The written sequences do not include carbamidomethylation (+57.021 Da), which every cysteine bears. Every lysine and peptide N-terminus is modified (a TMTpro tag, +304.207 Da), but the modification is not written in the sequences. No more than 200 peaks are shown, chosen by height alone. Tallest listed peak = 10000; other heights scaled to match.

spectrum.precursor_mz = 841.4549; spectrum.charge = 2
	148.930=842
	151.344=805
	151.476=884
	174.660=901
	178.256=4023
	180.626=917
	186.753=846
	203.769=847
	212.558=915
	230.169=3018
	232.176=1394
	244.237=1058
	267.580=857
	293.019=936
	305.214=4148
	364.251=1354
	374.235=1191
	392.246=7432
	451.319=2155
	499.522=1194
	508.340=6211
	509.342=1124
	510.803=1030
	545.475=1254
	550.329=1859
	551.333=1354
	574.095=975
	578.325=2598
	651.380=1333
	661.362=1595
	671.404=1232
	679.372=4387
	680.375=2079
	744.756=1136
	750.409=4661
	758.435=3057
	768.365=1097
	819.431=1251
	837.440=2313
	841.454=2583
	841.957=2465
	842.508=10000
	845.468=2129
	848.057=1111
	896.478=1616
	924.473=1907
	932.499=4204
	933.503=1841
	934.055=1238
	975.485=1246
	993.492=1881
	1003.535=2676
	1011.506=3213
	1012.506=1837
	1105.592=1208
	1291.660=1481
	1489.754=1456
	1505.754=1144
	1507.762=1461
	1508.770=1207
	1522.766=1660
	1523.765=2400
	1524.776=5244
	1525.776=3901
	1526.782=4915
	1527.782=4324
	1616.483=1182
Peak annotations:
  305.21 tag ion
  364.25 a1
  392.25 b1
  451.32 y1
  508.34 y2
  509.34 y2 isotope
  550.33 a2
  551.33 a2 isotope
  578.33 b2
  651.38 a3
  661.36 b3-H2O
  671.40 y3
  679.37 b3
  680.38 b3 isotope
  750.41 b4
  758.44 y4
  819.43 b5-H2O
  837.44 b5
  841.45 prec++
  841.96 prec++ isotope
  845.47 y5
  896.48 a6
  924.47 b6
  932.50 y6
  933.50 y6 isotope
  993.49 b7-H2O
  1003.54 y7
  1011.51 b7
  1012.51 b7 isotope
First choice: SWTASSSYGK
Confidence: high
Molecular formula: C63[13C]14H118N14[15N]4O23; Calculated monoisotopic mass: 1680.8968 Da; Precursor mass error: -0.9 ppm; Intensity explained: 52%; Bond coverage: 9 of 9; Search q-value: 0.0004; From protein: Lysyl oxidase homolog 2 (LOXL2, Q9Y4K0); Protein positions: 107-116; Neutral mass: 1680.895 Da; Order taken from the database: none

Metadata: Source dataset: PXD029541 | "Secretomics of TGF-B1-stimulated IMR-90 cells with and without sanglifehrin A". The biological source of the sample is Homo sapiens. The study asks whether the natural product sanglifehrin A, which targets the collagen chaperone cyclophilin B, reduces collagen secretion by activated myofibroblasts. The secreted proteins of TGF-beta1-stimulated IMR-90 lung fibroblasts, with and without sanglifehrin A, were profiled by TMT-labelled quantitative proteomics. Each run holds a fraction of one multiplexed pool. Sample conditions: strain: IMR-90; material: lung fibroblast culture supernatant (secretome); method: TMT multiplexed, Orbitrap Fusion Lumos; extract: tryptic peptides. Digest: trypsin.